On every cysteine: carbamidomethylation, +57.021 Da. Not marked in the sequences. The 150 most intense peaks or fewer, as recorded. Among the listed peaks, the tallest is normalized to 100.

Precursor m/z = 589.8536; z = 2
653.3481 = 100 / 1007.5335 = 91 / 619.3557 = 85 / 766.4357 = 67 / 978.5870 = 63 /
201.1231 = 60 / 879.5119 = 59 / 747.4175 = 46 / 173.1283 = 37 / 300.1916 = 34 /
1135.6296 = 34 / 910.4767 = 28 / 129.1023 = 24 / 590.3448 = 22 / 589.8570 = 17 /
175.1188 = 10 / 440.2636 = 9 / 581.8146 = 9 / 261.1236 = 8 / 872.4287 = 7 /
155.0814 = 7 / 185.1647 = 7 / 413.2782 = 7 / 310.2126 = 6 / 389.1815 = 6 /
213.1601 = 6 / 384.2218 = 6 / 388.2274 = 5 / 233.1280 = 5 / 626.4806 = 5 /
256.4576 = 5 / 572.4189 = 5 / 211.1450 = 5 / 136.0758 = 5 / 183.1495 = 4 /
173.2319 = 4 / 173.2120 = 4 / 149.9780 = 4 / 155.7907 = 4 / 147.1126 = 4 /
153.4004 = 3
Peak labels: y1 175.1188, y4 388.2274, y7 653.3481, y8 766.4357, y9 879.5119, y9(2+) 440.2636, y10 978.5870, b2 201.1231, b3 300.1916, b4 413.2782, a2 173.1283, precursor(2+) 589.8570, int(VL-CO) 185.1647, int(VL) 213.1601
Assignment: TVVLLGAHGVGR
Posterior probability: 99%
Formula: C52H91N17O14 | Calculated mass: 1177.6931 Da | Explained intensity: 53% | Cleavages seen: 6 of 11 | Protein: Peripheral plasma membrane protein CASK isoform X1 (LOC113496573, A0A7E5VTH3) | Residues: 281-292 | Measured neutral mass: 1177.693 Da | Residues the ladder does not order: T1-V2, G6-H8, G9-G11

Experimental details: The study covers Spodoptera frugiperda and Trichoplusia ni. Conditions of this sample: strain: High Five; material: cells; extract: tryptic peptides, high pH reversed-phase prefractionated; method: MaxQuant Andromeda peak list, HCD FTMS. Protease: trypsin. These are deconvoluted peaks, so an ion of higher charge, the precursor included, can appear at its 1+ m/z.